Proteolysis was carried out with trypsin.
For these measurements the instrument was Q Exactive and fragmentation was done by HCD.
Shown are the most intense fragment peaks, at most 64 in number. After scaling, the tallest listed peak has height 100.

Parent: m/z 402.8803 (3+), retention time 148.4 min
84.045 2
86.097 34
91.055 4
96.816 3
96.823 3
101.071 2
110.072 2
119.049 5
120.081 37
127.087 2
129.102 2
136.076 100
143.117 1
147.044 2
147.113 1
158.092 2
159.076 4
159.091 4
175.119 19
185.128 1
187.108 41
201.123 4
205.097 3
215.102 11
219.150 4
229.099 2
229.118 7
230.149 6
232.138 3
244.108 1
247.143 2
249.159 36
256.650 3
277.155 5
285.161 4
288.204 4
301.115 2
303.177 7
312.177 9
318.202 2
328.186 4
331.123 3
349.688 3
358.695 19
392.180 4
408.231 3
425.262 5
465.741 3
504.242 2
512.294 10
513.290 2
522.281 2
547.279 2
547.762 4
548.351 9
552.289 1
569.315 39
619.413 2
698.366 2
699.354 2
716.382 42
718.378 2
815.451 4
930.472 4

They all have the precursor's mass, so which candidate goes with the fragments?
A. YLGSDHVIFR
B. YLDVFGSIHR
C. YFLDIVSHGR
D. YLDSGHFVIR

Answer B: YLDVFGSIHR.

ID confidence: 99%
Ion assignments: {"immonium L/I": 86.097, "immonium H": 110.072, "immonium F": 120.081, "immonium Y": 136.076, "y1-NH3": 158.092, "y1": 175.119, "int(DV-CO)": 187.108, "int(SI)": 201.123, "int(FG)": 205.097, "int(DV)": 215.102, "int(VF-CO)": 219.150, "int(LD)": 229.118, "int(VF)": 247.143, "a2": 249.159, "y4(2+)": 256.650, "b2": 277.155, "y5(2+)": 285.161, "y2": 312.177, "int(LDV)": 328.186, "y6-H2O(2+)": 349.688, "y6(2+)": 358.695, "b3": 392.180, "y7(2+)": 408.231, "y3": 425.262, "y8(2+)": 465.741, "y4": 512.294, "y9(2+)": 522.281, "y5-NH3": 552.289, "y5": 569.315, "y6-H2O": 698.366, "y6-NH3": 699.354, "y6": 716.382, "y7": 815.451, "y8": 930.472}